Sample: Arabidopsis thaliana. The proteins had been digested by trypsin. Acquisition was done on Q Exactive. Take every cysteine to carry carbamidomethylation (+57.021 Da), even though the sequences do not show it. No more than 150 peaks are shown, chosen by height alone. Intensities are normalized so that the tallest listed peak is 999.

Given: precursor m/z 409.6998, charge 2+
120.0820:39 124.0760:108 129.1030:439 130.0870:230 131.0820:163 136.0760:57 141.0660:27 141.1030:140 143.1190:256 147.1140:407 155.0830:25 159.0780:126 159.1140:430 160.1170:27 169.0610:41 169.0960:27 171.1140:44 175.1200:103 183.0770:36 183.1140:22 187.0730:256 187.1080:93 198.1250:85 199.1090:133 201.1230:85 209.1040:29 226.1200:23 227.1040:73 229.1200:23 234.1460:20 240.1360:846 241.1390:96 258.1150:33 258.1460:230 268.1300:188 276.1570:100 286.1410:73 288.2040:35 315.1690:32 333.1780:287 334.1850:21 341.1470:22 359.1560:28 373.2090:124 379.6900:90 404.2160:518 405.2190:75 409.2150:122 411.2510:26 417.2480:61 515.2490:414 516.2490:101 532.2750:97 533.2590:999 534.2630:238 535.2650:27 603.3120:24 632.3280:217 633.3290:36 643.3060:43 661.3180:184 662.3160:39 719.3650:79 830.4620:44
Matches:
1. (ac)-GSVEAGEK, near certain
PTMs: acetylation on the N-terminus
Calculated mass: 817.3818 Da
Error: +4.0 ppm
Intensity explained: 64%
Observed mass: 817.385 Da
Residues whose order the peaks leave open: none
Ion assignments: 129.1030 is y(1)-H2O | 130.0870 is y(1)-NH3 | 147.1140 is y(1) | 159.0780 is a(2) | 159.1140 is internal-SV-CO | 160.1170 is internal-SV-CO 13C | 169.0610 is b(2)-H2O | 169.0960 is internal-SV-H2O | 187.0730 is b(2) | 187.1080 is internal-SV | 201.1230 is internal-VE-CO | 229.1200 is internal-VE | 258.1460 is a(3) | 268.1300 is b(3)-H2O | 276.1570 is y(2) | 286.1410 is b(3) | 315.1690 is y(3)-H2O | 333.1780 is y(3) | 334.1850 is y(3) 13C | 404.2160 is y(4) | 405.2190 is y(4) 13C | 515.2490 is y(5)-H2O | 516.2490 is y(5)-H2O 13C | 533.2590 is y(5) | 534.2630 is y(5) 13C | 535.2650 is y(5) 13C2 | 632.3280 is y(6) | 633.3290 is y(6) 13C | 719.3650 is y(7)